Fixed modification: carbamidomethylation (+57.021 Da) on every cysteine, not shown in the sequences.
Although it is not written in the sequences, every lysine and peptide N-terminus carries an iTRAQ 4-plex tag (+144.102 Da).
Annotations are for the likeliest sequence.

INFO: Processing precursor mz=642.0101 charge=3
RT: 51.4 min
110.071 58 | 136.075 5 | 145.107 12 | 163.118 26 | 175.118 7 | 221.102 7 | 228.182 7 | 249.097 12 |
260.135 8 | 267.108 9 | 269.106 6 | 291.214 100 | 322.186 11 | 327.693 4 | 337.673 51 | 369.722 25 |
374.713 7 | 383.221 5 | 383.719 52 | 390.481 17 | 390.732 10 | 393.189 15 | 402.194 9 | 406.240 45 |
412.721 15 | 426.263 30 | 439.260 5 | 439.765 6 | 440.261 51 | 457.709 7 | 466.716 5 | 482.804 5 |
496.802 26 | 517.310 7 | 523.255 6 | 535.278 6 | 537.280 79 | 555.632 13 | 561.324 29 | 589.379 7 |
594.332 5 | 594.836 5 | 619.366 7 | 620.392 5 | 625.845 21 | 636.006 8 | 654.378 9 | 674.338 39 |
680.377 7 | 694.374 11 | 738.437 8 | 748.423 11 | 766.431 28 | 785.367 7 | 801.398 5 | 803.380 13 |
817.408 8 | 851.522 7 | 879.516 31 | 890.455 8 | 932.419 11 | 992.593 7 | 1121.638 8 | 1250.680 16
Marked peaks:
110.071  H immonium
145.107  cleaved tag
249.097  int EH-H2O
260.135  b1+
267.108  int EH
269.106  int HM
291.214  y1+
337.673  y4++
374.713  b4-H2O++
383.719  b4++
393.189  y5-H2O++
402.194  y5++
406.240  y2+
440.261  b5++
457.709  y6-H2O++
466.716  y6++
496.802  b6++
523.255  y7++
537.280  y3+
555.632  y11+++
561.324  b7++
619.366  b3+
620.392  int KSFI
625.845  b8++
636.006  parent-H2O+++
674.338  y4+
694.374  b9++
738.437  a4+
748.423  b4-H2O+
766.431  b4+
785.367  y5-H2O+
803.380  y5+
817.408  b11++
851.522  a5+
879.516  b5+
932.419  y6+
992.593  b6+
1121.638  b7+
1250.680  b8+
Assignment: DKSFILEEHMDK - 99%
Modifications: only the fixed ones
Theoretical neutral mass: 1923.0137 Da
Matched intensity: 78%
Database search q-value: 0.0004
Protein: 3-hydroxyisobutyryl-CoA hydrolase, mitochondrial (HIBCH, Q6NVY1)
Observed mass: 1923.008 Da

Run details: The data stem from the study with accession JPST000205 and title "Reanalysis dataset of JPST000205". This one is from Homo sapiens. Recorded for this sample: strain: HCT116; material: cells; health: colorectal cancer; itraq mix: metastatic clone (116, 117) vs non-metastatic parent clone (114, 115). Digestion was done with trypsin. Instrument used: LTQ Orbitrap Velos.